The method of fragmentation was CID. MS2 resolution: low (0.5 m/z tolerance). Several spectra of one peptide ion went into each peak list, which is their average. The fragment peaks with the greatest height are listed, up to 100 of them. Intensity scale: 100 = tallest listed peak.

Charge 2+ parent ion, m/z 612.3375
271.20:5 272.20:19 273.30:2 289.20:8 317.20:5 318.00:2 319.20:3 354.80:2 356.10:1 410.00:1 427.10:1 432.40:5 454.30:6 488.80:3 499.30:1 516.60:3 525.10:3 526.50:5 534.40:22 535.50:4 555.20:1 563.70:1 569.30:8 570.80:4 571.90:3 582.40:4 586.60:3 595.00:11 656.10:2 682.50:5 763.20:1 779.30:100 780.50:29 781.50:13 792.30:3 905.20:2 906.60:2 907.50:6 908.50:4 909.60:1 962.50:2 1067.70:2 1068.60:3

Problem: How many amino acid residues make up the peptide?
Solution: Residue count: 11.

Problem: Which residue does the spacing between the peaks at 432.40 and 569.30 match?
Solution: The interval measures 136.90 and matches histidine (H), residue mass 137.06.

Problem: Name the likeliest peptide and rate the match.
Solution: {"GVC[Carbamidomethyl]KPLHLGSR": 0.99}

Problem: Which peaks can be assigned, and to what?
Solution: 319.20 is y(3); 432.40 is y(4); 569.30 is y(5); 682.50 is y(6); 779.30 is y(7); 907.50 is y(8); 454.30 is y(8)++; 1067.70 is y(9); 534.40 is y(9)++; 317.20 is b(3); 792.30 is b(7); 962.50 is b(9); 289.20 is a(3); 908.50 is y(8) iso1

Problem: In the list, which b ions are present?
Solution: b3, b7 and b9.

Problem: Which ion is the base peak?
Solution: m/z 779.30 corresponds to y(7), i.e. the last 7 residues (PLHLGSR), charge 1+.

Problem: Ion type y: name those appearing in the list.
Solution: y3, y4, y5, y6, y7, y8 and y9.

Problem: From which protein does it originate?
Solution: 1,4-dihydroxy-2-naphthoyl-CoA hydrolase (menI, P77781), residues 100 to 110.